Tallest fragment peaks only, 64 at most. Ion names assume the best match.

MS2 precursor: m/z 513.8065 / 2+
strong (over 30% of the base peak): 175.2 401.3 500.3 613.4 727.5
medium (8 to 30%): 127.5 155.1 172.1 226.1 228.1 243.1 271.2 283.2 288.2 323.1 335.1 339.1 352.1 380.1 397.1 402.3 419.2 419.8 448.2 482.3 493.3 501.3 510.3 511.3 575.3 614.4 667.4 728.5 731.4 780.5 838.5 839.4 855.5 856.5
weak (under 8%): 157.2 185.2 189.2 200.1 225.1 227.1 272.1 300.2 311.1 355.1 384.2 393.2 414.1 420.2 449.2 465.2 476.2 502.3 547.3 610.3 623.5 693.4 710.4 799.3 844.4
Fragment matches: 175.2 (y1), 288.2 (y2), 401.3 (y3), 500.3 (y4), 613.4 (y5), 727.5 (y6), 855.5 (y7), 172.1 (b2), 300.2 (b3), 414.1 (b4), 157.2 (y1-18), 271.2 (y2-17), 384.2 (y3-17), 710.4 (y6-17), 838.5 (y7-17), 155.1 (b2-17), 283.2 (b3-17), 397.1 (b4-17), 510.3 (b5-17), 402.3 (y3 iso1), 501.3 (y4 iso1), 614.4 (y5 iso1), 728.5 (y6 iso1), 839.4 (y7-17 iso1), 856.5 (y7 iso1)
Match: GNQNIVLLR - confident
Modified residues: none
Formula: C44H79N15O13
Theoretical neutral mass: 1025.5982 Da
Explained intensity: 62%
Backbone bonds with an ion: 7 of 8
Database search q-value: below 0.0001
From protein: Methyltransferase type 11 (Tery_1479, Q115Q6)
Residues: 719-727
Species: Trichodesmium erythraeum
Precursor neutral mass: 1025.598 Da

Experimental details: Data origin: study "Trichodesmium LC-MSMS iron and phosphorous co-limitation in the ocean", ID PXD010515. The sample derives from Trichodesmium erythraeum IMS101. The sample: strain: IMS101. The digestion used trypsin. Instrument = Orbitrap Fusion. Fragments were measured at unit resolution, so match them within 0.5 m/z.